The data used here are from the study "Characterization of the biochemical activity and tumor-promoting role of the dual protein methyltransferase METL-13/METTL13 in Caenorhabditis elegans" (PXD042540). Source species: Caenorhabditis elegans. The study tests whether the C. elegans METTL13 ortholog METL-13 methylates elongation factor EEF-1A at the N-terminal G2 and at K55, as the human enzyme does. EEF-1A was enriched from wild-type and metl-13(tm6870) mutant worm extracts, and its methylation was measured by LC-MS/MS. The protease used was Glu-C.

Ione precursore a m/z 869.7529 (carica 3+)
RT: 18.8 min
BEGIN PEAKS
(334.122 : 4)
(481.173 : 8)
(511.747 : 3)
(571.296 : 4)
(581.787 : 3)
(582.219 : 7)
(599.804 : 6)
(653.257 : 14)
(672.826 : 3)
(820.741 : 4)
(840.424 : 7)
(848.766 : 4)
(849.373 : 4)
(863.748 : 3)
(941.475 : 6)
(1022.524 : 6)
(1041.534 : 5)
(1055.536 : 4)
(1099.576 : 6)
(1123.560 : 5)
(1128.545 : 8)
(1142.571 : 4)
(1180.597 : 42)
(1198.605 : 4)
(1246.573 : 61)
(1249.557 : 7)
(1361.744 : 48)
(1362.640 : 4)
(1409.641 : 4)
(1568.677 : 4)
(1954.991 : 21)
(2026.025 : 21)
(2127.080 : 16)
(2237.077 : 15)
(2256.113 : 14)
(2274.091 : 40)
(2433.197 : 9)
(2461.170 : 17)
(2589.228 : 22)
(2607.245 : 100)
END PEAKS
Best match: unassigned
Measured neutral mass: 2606.237 Da